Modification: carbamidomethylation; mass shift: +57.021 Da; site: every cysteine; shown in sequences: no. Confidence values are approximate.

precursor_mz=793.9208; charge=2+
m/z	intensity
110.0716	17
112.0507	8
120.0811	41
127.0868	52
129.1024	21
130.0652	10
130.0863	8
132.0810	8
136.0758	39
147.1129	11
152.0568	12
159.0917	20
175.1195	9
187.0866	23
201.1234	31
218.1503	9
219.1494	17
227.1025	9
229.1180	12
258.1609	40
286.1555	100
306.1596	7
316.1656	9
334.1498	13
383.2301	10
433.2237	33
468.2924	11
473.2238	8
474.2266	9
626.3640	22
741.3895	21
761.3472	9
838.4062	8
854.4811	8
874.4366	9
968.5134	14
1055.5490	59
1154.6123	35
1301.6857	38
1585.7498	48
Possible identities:
#1 VWFVSNIDGTHIAK | near certain
Modified residues: none
Calculated mass: 1585.8253 Da
Precursor error: +1.1 ppm
Bond coverage: 10 of 13
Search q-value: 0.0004
Measured neutral mass: 1585.827 Da
Order not shown by the fragments: V1-W2, G9-T10, H11-I12
Ion assignments:
110.0716	17	immonium H
112.0507	8	?
120.0811	41	immonium F
127.0868	52	?
129.1024	21	y1-H2O
130.0652	10	?
130.0863	8	y1-NH3
132.0810	8	?
136.0758	39	?
147.1129	11	y1
152.0568	12	?
159.0917	20	immonium W
175.1195	9	?
187.0866	23	?
201.1234	31	y2-NH3
218.1503	9	y2
219.1494	17	?
227.1025	9	?
229.1180	12	int. ID
258.1609	40	a2
286.1555	100	b2
306.1596	7	?
316.1656	9	?
334.1498	13	?
383.2301	10	?
433.2237	33	b3
468.2924	11	y4
473.2238	8	?
474.2266	9	?
626.3640	22	y6
741.3895	21	y7
761.3472	9	?
838.4062	8	?
854.4811	8	y8
874.4366	9	?
968.5134	14	y9
1055.5490	59	y10
1154.6123	35	y11
1301.6857	38	y12
1585.7498	48	?

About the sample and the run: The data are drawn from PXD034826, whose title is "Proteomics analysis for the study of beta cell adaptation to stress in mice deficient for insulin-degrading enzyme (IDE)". The sample was taken from Mus musculus. The sample: strain: NOD; material: pancreatic islets. Peptides were generated by digestion with trypsin. Source instrument: timsTOF. Charge deconvolution was applied to those fragments whose charge was readable.